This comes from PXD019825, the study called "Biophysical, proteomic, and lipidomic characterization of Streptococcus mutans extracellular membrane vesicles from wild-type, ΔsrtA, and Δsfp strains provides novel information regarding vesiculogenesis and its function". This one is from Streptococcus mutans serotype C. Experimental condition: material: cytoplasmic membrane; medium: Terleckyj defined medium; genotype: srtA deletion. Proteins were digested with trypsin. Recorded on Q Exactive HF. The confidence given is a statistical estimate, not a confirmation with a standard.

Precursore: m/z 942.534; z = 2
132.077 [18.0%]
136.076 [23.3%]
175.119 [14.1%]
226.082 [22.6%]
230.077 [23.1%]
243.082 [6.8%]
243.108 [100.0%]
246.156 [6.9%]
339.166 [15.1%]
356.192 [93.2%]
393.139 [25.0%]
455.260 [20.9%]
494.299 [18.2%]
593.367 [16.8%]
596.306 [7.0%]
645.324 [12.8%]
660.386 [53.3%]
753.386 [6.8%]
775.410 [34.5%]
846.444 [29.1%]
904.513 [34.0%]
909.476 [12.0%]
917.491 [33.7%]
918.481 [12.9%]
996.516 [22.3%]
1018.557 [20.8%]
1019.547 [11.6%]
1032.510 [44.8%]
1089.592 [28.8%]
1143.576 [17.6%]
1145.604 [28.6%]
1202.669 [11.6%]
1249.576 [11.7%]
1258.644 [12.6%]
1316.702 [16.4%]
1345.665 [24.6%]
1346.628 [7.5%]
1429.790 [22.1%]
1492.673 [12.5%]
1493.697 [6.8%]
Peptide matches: {"NQLVLNLANPDVVAYIK": "99%"}
Modified residues: none | Molecular formula: C86H142N22O25 | Intensity explained: 49% | Cleavages seen: 10 of 16 | Observed mass: 1883.053 Da
Peak identities:
494.30  y4+
593.37  y5+
904.51  y8+
1018.56  y9+
1089.59  y10+
1202.67  y11+
1316.70  y12+
1429.79  y13+
243.11  b2+
356.19  b3+
455.26  b4+
226.08  b2-NH3+
339.17  b3-NH3+
645.32  internal PDVVAY
136.08  Y immonium